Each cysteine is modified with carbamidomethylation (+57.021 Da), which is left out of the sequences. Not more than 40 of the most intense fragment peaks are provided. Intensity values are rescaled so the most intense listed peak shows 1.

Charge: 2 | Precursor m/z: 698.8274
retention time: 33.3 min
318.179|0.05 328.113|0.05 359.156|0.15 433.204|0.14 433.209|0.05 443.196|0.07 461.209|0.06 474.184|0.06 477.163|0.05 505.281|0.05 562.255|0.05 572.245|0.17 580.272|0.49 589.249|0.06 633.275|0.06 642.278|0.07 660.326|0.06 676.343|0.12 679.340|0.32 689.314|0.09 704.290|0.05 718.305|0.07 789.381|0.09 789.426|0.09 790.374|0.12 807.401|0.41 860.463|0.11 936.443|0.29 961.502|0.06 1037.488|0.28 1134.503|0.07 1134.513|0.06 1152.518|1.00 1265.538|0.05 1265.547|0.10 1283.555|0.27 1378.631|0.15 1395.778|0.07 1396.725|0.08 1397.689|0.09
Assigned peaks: 318.179 [y3], 433.204 [y4], 580.272 [y5], 679.340 [y6], 807.401 [y7], 936.443 [y8], 1037.488 [y9], 1152.518 [y10], 1283.555 [y11], 642.278 [y11++], 461.209 [b4], 718.305 [b6], 789.381 [y7-H2O], 790.374 [y7-NH3], 1134.503 [y10-H2O], 1265.547 [y11-H2O], 633.275 [y11-H2O++], 443.196 [b4-H2O], 572.245 [b5-H2O], 433.209 [a4], 359.156 [internal TEQ], 474.184 [internal DTEQ], 477.163 [internal MDTE]
Best hit: IMDTEQVFDGNK
Confidence: 99%
Elemental formula: C59H93N15O22S
Calculated mass: 1395.6340 Da
Precursor error: +4.4 ppm
Backbone bonds with an ion: 9 of 11
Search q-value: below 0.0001
Protein match: Outer membrane lipoprotein carrier protein LolA (D1631_10595, A0A3M7LB71)
Organism: Chryseobacterium nematophagum
Looks chimeric with: VGYNTAINGPFNK, charge 2, m/z 697.86; its peaks: 505.281 [y4], 676.343 [y6], 789.426 [y7], 860.463 [y8]

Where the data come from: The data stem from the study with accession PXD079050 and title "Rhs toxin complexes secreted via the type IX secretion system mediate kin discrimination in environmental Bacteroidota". Species: Chryseobacterium nematophagum. Conditions of this sample: material: culture supernatant (secreted proteins); time: overnight culture; extract: TCA precipitation. Protease for the digest: trypsin. Source instrument: timsTOF HT.